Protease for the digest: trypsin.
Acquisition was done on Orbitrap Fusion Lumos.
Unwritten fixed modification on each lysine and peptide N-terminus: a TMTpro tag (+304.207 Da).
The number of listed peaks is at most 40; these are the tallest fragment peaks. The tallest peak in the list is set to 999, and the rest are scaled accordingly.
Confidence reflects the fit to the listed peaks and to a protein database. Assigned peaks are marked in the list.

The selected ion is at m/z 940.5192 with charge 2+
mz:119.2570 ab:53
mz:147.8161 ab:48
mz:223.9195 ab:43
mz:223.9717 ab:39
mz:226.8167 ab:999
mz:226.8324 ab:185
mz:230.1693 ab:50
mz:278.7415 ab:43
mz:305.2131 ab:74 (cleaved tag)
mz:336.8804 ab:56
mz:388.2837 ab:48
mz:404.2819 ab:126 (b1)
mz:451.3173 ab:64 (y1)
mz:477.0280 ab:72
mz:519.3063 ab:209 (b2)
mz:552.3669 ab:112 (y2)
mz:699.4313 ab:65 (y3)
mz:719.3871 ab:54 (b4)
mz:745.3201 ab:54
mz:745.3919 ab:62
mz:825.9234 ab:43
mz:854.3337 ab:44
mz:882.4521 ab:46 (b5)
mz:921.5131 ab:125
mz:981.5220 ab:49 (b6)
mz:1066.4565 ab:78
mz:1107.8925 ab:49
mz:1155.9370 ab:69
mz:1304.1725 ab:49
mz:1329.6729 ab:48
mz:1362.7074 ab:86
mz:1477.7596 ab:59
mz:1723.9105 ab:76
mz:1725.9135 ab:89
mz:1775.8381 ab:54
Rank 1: VN(deam)AEYVEAFTK (confidence 0.99)
Modified residues: deamidation on N2
Precursor mass error: +0.8 ppm
Matched intensity: 23%
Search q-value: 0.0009
Precursor neutral mass: 1879.024 Da
Stretches of unproven order: A3-E4, E7-A8